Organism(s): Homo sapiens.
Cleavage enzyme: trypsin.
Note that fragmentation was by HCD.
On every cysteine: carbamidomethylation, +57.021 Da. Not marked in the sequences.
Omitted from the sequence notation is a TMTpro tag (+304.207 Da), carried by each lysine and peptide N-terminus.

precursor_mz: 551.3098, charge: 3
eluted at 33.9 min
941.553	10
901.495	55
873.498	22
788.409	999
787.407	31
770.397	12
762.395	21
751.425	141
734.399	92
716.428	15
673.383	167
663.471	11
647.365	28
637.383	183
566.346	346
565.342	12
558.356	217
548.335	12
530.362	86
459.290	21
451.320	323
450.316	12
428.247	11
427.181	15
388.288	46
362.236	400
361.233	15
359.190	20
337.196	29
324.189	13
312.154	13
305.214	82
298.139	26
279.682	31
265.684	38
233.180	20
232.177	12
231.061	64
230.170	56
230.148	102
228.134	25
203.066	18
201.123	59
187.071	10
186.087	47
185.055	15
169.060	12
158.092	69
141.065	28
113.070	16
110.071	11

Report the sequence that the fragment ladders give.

Precursor neutral mass is 1650.908 Da (m/z 551.3098, charge state 3+).

y ladder as read from the C-terminus, with water plus a proton (19.018) as the base:
y1 451.320: +432.302 = K(+304.21)
y2 566.346: +115.026 = D
y3 637.383: +71.037 = A
y4 751.425: +114.042 = N
Taking the last y ion from MH+ leaves 900.49 = a gap that this step does not resolve

Stepping through the b ions from the N-terminus, beginning from a proton (1.007):
b1 362.236: +361.229 = G with the terminal +304.21
b2 459.290: +97.054 = P
b3 558.356: +99.066 = V
b4 673.383: +115.027 = D
b5 788.409: +115.026 = D
b6 901.495: +113.086 = L/I

GPVDDINADK matches; calculated mass 1650.907 Da. The ladders do not distinguish L from I.

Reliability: almost certain, 99%
Labelled peaks: y1 = 451.320, y2 = 566.346, y3 = 637.383, y4 = 751.425, b1 = 362.236, b2 = 459.290, b3 = 558.356, b4 = 673.383, b5 = 788.409, b6 = 901.495, y2-H2O = 548.335, y4-NH3 = 734.399, b5-H2O = 770.397, a3 = 530.362, a6 = 873.498, int. NA-CO = 158.092, int. NA = 186.087, int. AD = 187.071, int. DD-CO = 203.066, int. IN = 228.134, int. DD = 231.061, int. PVD = 312.154, int. PVDD = 427.181, cleaved tag = 305.214